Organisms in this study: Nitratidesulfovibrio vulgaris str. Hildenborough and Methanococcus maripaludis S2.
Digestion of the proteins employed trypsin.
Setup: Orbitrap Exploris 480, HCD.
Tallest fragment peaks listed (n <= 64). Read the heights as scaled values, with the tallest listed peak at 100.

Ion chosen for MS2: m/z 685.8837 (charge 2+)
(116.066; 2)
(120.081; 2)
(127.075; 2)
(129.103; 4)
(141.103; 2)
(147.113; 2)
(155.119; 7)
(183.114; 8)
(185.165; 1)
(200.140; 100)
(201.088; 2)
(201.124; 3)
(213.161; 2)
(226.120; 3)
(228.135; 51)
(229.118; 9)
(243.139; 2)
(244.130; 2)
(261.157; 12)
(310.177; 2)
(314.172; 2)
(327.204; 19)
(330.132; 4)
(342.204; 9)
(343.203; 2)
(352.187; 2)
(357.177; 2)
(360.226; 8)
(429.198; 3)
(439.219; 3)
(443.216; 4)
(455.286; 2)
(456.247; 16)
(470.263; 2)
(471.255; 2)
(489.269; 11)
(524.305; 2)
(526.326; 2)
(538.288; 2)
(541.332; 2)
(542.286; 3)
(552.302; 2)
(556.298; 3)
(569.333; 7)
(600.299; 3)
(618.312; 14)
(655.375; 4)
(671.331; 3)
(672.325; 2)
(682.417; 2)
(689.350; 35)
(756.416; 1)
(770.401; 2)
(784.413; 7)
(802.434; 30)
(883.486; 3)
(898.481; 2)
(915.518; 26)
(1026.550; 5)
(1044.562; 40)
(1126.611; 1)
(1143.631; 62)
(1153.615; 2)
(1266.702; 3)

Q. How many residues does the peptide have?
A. 12 amino acid residues.

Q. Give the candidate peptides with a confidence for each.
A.
#1 NIVELLAEEVNK (confident)

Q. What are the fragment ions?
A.
| m/z | ion |
|---|---|
| 200.140 | a2 |
| 1143.631 | y10 |
| 228.135 | b2 |
| 1044.562 | y9 |
| 689.350 | y6 |
| 802.434 | y7 |
| 915.518 | y8 |
| 327.204 | b3 |
| 456.247 | b4 |
| 618.312 | y5 |
| 261.157 | y2 |
| 489.269 | y4 |
| 229.118 | VE internal |
| 342.204 | IVE internal |
| 360.226 | y3 |
| 569.333 | b5 |
| 1026.550 | y9-H2O |
| 330.132 | AEE internal |
| 129.103 | y1-H2O |
| 443.216 | LAEE internal |
| 201.124 | VE-CO internal |
| 429.198 | AEEV internal |
| 600.299 | y5-H2O |
| 439.219 | b4-NH3 |
| 471.255 | y4-H2O |
| 455.286 | IVEL internal |
| 310.177 | b3-NH3 |
| 244.130 | y2-NH3 |
| 682.417 | b6 |
| 552.302 | b5-NH3 |
| 147.113 | y1 |
| 213.161 | IV internal |
| 314.172 | LAE internal |
| 672.325 | y6-NH3 |
| 201.088 | AE internal |
| 343.203 | y3-NH3 |
| 1126.611 | y10-NH3 |
| 185.165 | IV-CO internal |

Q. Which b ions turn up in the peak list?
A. b2, b3, b4, b5 and b6.

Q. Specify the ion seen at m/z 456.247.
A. The signal at m/z 456.247 corresponds to b4, namely the first 4 residues (NIVE), charge 1+.

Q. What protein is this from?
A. Amino acid ABC transporter, periplasmic-binding protein (DVU_0712, Q72E67, Nitratidesulfovibrio vulgaris), residues 49 to 60.